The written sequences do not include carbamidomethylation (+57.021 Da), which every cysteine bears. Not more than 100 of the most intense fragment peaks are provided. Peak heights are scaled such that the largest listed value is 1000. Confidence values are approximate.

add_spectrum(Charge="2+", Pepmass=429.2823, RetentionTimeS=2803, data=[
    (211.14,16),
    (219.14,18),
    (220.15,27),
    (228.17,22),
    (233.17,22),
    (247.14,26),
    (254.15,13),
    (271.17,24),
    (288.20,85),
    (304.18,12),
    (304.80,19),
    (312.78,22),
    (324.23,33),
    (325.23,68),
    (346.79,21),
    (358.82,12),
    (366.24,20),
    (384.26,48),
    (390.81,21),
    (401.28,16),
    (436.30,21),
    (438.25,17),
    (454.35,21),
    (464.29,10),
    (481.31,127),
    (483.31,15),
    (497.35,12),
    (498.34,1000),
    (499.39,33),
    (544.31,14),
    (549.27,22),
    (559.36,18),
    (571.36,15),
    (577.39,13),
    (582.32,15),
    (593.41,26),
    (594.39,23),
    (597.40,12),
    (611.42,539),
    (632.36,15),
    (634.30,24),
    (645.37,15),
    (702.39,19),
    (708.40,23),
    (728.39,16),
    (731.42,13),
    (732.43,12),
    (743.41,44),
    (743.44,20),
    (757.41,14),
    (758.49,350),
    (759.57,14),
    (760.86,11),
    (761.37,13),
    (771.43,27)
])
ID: VFIPLIR
P(correct): 0.60
Also possible: VFIPLLR, probability 0.35
Mass alone cannot separate the I and L versions.
Peak annotations (top candidate): 219.14 (a2) | 247.14 (b2) | 288.20 (y2) | 324.23 (int IPL) | 384.26 (y3-NH3) | 401.28 (y3) | 481.31 (y4-NH3) | 498.34 (y4) | 594.39 (y5-NH3) | 611.42 (y5) | 758.49 (y6)

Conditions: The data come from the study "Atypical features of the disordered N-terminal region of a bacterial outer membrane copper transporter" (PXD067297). The sample material stems from Caulobacter vibrioides NA1000. The enzyme used for digestion was trypsin. Data were collected on timsTOF Pro.